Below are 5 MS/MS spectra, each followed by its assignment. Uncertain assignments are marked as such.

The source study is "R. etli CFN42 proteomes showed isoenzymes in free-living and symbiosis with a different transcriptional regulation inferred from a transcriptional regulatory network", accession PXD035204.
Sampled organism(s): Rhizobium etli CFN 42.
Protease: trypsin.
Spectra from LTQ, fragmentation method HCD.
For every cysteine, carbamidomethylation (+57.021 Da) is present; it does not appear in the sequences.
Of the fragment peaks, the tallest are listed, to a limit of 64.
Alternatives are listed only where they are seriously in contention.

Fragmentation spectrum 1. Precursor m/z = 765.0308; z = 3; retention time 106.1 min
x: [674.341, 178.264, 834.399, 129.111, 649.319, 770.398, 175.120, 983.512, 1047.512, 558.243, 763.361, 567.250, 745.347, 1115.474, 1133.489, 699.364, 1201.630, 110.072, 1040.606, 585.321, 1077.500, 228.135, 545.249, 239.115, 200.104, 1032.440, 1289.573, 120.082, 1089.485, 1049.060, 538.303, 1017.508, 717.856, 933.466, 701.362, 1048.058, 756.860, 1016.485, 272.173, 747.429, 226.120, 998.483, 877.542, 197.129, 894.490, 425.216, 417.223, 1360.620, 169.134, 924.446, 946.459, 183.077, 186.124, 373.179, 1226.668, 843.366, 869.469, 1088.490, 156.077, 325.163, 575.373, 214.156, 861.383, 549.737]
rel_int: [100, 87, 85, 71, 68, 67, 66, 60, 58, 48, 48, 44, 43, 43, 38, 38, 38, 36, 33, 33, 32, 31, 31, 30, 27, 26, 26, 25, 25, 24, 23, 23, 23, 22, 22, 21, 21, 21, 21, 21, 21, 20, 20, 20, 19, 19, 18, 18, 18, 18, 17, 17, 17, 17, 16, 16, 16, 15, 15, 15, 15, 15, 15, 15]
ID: HTFDTTGTGNTLNVANPM[+15.9949]VMR
Confidence in the match: tentative, 60%
Could also be: HTFDTTGTGNTLNVANPMVM[+15.9949]R (tentative, 40%)
Peak assignments, taking the likeliest candidate:
* 175.120 = y1+
* 649.319 = y5+
* 325.163 = y5++
* 763.361 = y6+
* 834.399 = y7+
* 933.466 = y8+
* 1047.512 = y9+
* 239.115 = b2+
* 861.383 = b8+
* 1032.440 = b10+
* 1133.489 = b11+
* 567.250 = b11++
* 1360.620 = b13+
* 585.321 = y5-CH4SO+
* 699.364 = y6-CH4SO+
* 770.398 = y7-CH4SO+
* 869.469 = y8-CH4SO+
* 983.512 = y9-CH4SO+
* 843.366 = b8-H2O+
* 1115.474 = b11-H2O+
* 558.243 = b11-H2O++
* 756.860 = b15-H2O++
* 110.072 = immonium H
* 120.082 = immonium F

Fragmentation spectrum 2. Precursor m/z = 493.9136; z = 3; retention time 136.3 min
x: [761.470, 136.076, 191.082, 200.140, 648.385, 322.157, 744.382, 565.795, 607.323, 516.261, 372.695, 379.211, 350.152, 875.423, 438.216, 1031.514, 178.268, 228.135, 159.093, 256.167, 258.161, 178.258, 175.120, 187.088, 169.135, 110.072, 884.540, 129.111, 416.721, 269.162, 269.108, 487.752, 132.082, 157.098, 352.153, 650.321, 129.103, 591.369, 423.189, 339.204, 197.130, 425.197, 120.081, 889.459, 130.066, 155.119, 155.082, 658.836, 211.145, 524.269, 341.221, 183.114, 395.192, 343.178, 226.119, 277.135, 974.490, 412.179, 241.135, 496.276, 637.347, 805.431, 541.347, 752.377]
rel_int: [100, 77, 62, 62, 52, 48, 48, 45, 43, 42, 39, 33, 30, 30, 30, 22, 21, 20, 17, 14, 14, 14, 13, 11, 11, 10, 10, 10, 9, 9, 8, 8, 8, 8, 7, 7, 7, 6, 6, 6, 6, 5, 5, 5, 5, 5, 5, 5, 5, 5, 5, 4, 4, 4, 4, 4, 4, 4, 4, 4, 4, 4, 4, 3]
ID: YWVGVMHIDGFR
Confidence in the match: firm, 99%
Peak assignments:
* 175.120 = y1+
* 379.211 = y3+
* 607.323 = y5+
* 744.382 = y6+
* 372.695 = y6++
* 875.423 = y7+
* 438.216 = y7++
* 974.490 = y8+
* 487.752 = y8++
* 1031.514 = y9+
* 516.261 = y9++
* 565.795 = y10++
* 658.836 = y11++
* 350.152 = b2+
* 650.321 = y11-NH3++
* 322.157 = a2+
* 129.103 = internal-VG-CO
* 157.098 = internal-VG
* 256.167 = internal-VGV
* 269.108 = internal-MH
* 343.178 = internal-WVG
* 425.197 = internal-GVMH
* 110.072 = immonium H
* 120.081 = immonium F
* 136.076 = immonium Y
* 159.093 = immonium W

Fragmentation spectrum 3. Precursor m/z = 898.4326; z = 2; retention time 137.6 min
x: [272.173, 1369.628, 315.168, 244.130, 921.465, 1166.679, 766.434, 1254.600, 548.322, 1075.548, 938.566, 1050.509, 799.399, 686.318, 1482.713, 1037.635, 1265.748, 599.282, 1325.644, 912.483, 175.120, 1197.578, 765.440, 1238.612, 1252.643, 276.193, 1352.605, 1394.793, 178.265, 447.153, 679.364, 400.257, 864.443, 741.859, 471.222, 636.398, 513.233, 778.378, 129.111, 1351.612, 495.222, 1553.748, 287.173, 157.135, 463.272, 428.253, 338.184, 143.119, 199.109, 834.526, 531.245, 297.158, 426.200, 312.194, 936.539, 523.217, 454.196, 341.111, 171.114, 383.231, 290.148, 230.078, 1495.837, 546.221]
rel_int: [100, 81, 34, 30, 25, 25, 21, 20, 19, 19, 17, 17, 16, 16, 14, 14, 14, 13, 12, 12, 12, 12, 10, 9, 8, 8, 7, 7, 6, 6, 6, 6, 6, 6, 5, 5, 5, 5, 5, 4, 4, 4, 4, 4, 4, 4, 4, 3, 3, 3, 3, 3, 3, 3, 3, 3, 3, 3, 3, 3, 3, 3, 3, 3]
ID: GLDNASYYILSPDDPR
Confidence in the match: firm, 99%
Peak assignments:
* 175.120 = y1+
* 272.173 = y2+
* 599.282 = y5+
* 686.318 = y6+
* 799.399 = y7+
* 912.483 = y8+
* 1075.548 = y9+
* 1238.612 = y10+
* 1325.644 = y11+
* 171.114 = b2+
* 471.222 = b5+
* 1197.578 = b11+
* 454.196 = b5-NH3+
* 143.119 = a2+

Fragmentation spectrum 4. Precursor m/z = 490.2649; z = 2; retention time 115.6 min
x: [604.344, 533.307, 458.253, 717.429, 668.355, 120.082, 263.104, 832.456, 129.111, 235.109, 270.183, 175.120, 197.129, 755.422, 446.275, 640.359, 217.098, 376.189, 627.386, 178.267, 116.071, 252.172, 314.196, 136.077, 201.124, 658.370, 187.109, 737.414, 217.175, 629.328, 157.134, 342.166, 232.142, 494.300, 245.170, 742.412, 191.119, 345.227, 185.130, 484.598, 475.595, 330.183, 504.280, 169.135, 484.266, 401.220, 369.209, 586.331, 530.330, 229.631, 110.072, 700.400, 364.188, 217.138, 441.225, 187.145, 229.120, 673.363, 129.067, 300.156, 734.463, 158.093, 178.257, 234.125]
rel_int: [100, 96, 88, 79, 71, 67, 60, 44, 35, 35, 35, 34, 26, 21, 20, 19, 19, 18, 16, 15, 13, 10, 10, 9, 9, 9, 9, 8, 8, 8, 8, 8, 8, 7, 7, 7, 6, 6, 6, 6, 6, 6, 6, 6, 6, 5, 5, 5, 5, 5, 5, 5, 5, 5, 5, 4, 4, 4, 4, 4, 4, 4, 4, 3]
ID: FDLASTLGR
Confidence in the match: firm, 99%
Peak assignments:
* 175.120 = y1+
* 232.142 = y2+
* 345.227 = y3+
* 446.275 = y4+
* 533.307 = y5+
* 604.344 = y6+
* 717.429 = y7+
* 832.456 = y8+
* 263.104 = b2+
* 376.189 = b3+
* 158.093 = y1-NH3+
* 586.331 = y6-H2O+
* 700.400 = y7-NH3+
* 235.109 = a2+
* 157.134 = internal-LA-CO
* 185.130 = internal-LA
* 201.124 = internal-DL-CO
* 229.120 = internal-DL
* 300.156 = internal-DLA
* 120.082 = immonium F

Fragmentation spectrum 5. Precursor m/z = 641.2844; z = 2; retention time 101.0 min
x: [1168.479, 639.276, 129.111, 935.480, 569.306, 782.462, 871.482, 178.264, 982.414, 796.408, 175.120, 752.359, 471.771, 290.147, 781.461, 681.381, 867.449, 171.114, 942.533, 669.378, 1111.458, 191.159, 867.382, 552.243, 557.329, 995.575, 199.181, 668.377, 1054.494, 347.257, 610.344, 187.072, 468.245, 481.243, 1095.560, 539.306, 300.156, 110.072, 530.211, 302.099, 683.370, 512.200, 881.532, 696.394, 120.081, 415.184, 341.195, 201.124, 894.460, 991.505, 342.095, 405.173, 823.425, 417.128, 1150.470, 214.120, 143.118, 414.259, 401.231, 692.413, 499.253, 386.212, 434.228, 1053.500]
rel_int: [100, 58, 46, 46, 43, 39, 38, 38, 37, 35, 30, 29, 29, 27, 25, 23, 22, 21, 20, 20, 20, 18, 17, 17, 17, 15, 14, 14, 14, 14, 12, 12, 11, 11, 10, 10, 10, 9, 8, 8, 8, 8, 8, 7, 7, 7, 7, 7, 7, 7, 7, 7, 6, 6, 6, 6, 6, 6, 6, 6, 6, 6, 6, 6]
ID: IGEDDLSFDDR
Confidence in the match: firm, 99%
Peak assignments:
* 175.120 = y1+
* 290.147 = y2+
* 405.173 = y3+
* 552.243 = y4+
* 639.276 = y5+
* 752.359 = y6+
* 867.382 = y7+
* 982.414 = y8+
* 1111.458 = y9+
* 1168.479 = y10+
* 171.114 = b2+
* 300.156 = b3+
* 415.184 = b4+
* 530.211 = b5+
* 1150.470 = y10-H2O+
* 512.200 = b5-H2O+
* 143.118 = a2+
* 302.099 = internal-GED
* 417.128 = internal-GEDD
* 120.081 = immonium F
Likely interfering peptide: EGVNVLVPAPER (2+), giving b2+ 187.072, b5+ 499.253, y5+ 569.306, y6+ 668.377, y7+ 781.461